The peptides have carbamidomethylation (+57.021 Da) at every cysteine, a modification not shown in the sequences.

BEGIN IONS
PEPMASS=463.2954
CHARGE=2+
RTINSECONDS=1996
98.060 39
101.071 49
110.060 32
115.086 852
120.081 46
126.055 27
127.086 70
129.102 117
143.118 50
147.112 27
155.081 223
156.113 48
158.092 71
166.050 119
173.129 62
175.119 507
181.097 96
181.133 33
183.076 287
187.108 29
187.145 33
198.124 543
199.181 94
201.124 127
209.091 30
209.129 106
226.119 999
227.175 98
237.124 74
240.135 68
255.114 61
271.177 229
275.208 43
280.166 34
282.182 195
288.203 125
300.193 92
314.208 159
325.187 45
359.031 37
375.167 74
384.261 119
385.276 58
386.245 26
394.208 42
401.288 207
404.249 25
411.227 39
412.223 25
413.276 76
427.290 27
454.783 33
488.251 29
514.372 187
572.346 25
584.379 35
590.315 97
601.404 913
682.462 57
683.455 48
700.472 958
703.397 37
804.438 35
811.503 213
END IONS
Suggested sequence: [+26.0157]-AQVSLLIR
ID confidence: probable, 90%
PTMs: an acetaldehyde adduct on the N-terminus; Calculated monoisotopic mass: 924.5757 Da; Mass error: +0.6 ppm; Bond coverage: 7 of 7; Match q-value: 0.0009; Organism: Mus musculus; Order not fixed by the main ion series: none
Fragment ions:
98.060 b1
101.071 imm(Q)
158.092 y1-NH3
173.129 internal-SL-CO
175.119 y1
187.108 internal-VS
198.124 a2
199.181 internal-LL-CO
201.124 internal-SL
209.091 b2-NH3
226.119 b2
227.175 internal-LL
271.177 y2-NH3
282.182 internal-VSL-H2O
288.203 y2
300.193 internal-VSL
314.208 internal-SLL
325.187 b3
384.261 y3-NH3
394.208 b4-H2O
401.288 y3
412.223 b4
413.276 internal-VSLL
427.290 internal-SLLI
454.783 parent-NH3++
514.372 y4
584.379 y5-NH3
601.404 y5
682.462 y6-H2O
700.472 y6
811.503 y7-NH3

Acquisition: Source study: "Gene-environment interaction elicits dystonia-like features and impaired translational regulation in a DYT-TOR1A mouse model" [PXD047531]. Organism of origin: Mus musculus. Sample conditions: material: cerebral cortex; treatment: naive (no nerve injury); fraction: 5. The enzyme used for digestion was trypsin. The mass spectrometer used was Orbitrap Fusion, with HCD as the fragmentation method.